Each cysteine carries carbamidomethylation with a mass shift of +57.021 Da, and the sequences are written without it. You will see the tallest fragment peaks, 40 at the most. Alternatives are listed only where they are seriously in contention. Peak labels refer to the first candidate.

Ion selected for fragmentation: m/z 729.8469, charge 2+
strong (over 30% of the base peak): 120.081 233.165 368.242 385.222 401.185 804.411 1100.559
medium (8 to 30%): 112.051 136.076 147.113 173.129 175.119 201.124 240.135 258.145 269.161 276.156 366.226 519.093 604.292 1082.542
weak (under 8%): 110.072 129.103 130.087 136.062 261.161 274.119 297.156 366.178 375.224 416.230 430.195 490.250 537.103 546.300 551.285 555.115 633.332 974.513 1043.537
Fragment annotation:
mz,ion
147.113,y1
276.156,y2
375.224,y3
490.250,y4
604.292,y5
804.411,y7
974.513,y9
261.161,b2
129.103,y1-H2O
130.087,y1-NH3
258.145,y2-H2O
1043.537,y10-H3PO4
1100.559,y11-H3PO4
233.165,a2
173.129,int(LS-CO)
201.124,int(LS)
430.195,int(SIND)
120.081,immonium F
Sequence: LFGS[Phospho]GLSINDVEK
Estimated confidence: 99%
Mods: phosphorylation on S4; Monoisotopic mass: 1457.6803 Da; Mass error: -0.7 ppm; Share of listed intensity explained: 49%; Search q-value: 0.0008; From protein: Chloride channel protein (A0A913XZ36); Residues: 364-376; Neutral mass: 1457.679 Da

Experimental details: Material from Exaiptasia diaphana was analysed. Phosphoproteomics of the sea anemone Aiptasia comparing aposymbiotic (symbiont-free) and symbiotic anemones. Sample conditions: material: whole anemones; extract: TiO2 phosphopeptide enrichment after high pH fractionation. Cleaved with trypsin. Fragments with a clear isotope pattern were recalculated as singly charged ions.